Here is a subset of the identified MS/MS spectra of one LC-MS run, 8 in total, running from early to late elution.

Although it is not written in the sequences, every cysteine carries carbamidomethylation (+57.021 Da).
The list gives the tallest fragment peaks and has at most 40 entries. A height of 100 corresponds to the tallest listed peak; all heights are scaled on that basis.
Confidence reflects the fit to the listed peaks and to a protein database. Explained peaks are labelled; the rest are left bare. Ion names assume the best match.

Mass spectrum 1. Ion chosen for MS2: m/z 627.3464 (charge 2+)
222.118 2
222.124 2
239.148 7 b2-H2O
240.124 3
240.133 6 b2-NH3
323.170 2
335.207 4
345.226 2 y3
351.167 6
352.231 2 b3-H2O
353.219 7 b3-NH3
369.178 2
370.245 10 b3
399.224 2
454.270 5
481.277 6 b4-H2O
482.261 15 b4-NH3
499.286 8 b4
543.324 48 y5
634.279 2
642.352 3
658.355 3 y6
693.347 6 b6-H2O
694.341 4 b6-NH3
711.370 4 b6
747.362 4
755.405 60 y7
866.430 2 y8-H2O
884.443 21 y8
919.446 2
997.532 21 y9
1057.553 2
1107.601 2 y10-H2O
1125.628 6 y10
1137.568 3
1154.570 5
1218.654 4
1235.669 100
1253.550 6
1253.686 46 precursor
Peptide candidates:
  QKIEPDPTVAR | 99%
Elemental formula: C54H92N16O18 | Theoretical neutral mass: 1252.6776 Da | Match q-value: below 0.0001

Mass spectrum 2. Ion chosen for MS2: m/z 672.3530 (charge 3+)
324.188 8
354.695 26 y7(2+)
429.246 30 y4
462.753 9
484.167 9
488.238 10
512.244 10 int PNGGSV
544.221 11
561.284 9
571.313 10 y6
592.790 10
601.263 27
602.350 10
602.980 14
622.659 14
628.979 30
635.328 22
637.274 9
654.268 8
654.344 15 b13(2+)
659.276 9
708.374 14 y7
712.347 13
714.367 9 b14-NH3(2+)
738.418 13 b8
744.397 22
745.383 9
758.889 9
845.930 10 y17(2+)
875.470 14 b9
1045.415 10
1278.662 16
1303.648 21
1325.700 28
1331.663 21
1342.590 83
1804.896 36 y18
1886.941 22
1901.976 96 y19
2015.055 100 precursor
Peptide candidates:
  LPNGGSVLHMTTVHAAPGQK | 90%
Elemental formula: C87H143N27O26S | Theoretical neutral mass: 2014.0418 Da | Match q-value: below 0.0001

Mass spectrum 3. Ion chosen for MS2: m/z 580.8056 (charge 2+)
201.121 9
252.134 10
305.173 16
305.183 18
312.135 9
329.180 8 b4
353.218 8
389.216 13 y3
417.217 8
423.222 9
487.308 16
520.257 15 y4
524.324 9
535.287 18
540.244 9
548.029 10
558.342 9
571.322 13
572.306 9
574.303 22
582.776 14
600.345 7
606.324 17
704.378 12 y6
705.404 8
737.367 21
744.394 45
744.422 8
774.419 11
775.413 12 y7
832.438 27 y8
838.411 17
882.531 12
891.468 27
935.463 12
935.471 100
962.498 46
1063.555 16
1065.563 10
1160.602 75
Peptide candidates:
  GISAGAALMVDR | 90%
Elemental formula: C48H85N15O16S | Theoretical neutral mass: 1159.6019 Da | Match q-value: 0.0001

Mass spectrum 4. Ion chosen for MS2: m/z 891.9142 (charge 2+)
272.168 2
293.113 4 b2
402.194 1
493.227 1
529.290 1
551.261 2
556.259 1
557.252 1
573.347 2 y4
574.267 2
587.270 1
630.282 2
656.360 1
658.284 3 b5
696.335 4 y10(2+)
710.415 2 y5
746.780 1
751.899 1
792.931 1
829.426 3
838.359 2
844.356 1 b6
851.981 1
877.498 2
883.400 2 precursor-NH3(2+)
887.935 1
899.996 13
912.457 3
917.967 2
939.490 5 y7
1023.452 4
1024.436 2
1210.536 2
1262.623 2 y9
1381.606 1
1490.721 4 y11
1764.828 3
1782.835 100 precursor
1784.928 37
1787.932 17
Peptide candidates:
  YEVEHWNDHWVIR | 90%
Elemental formula: C83H111N23O22 | Theoretical neutral mass: 1781.8274 Da | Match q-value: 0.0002
Another precursor seems to contribute: AAMAGTAWANDTAFDNR (2+), giving y4 551.261, b7 574.267, y9 1023.452, y12 1381.606

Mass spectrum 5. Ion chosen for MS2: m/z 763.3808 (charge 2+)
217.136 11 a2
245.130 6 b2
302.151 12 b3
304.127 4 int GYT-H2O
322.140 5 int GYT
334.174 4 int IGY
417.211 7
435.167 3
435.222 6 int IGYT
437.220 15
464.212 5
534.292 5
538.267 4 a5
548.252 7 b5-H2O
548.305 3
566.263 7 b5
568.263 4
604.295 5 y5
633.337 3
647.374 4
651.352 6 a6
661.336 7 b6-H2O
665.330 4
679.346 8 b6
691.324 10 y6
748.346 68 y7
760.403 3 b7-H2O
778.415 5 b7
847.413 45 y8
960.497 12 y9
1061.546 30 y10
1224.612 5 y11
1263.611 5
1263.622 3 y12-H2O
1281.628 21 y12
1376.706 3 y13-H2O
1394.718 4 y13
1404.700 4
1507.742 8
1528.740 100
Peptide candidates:
  MIGYTLVGSNDLDK | 99%
Elemental formula: C66H108N16O23S | Theoretical neutral mass: 1524.7494 Da | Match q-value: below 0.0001

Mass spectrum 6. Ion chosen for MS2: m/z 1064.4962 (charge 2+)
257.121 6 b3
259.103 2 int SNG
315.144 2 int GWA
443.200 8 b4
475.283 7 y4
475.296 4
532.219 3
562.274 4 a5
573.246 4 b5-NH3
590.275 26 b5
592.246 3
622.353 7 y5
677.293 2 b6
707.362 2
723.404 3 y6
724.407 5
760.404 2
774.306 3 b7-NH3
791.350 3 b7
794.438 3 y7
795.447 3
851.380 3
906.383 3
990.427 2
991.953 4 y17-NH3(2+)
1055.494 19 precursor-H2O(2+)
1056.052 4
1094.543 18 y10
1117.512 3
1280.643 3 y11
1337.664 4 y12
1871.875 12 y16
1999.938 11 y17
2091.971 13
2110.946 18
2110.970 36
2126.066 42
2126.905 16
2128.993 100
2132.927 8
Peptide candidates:
  GAQWFSNGWADNATFTNIK | 99%
Elemental formula: C97H134N26O29 | Theoretical neutral mass: 2126.9810 Da | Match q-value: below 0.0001

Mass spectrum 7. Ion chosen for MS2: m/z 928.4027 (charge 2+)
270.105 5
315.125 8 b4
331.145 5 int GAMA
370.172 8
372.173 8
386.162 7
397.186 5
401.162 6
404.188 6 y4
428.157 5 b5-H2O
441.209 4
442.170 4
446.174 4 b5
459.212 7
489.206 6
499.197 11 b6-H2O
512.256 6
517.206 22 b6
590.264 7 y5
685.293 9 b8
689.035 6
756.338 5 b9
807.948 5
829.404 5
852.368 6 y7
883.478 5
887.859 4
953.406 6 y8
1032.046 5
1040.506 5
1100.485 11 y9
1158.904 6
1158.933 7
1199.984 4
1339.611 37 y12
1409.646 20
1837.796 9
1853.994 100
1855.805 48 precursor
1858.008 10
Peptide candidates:
  ADGAMAPAAFTFDWGDGR | 99%
Elemental formula: C82H114N22O26S | Theoretical neutral mass: 1854.7995 Da | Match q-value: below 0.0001

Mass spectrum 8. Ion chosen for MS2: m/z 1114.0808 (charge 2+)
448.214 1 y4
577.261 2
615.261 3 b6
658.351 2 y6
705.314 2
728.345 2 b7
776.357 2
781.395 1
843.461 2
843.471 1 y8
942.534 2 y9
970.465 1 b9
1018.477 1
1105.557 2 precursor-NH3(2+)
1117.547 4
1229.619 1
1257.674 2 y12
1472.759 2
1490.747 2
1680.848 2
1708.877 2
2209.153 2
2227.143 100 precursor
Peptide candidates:
  DADELALLESLDVGKPISDAR | 90%
Elemental formula: C95H159N25O36 | Theoretical neutral mass: 2226.1380 Da | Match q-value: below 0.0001

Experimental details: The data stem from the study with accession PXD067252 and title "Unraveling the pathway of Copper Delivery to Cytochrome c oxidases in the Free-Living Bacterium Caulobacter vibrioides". Sample source (organism): Caulobacter vibrioides NA1000. The sample: strain: NA1000; material: whole cells. Digestion of the proteins employed trypsin. Note that the instrument was timsTOF Pro.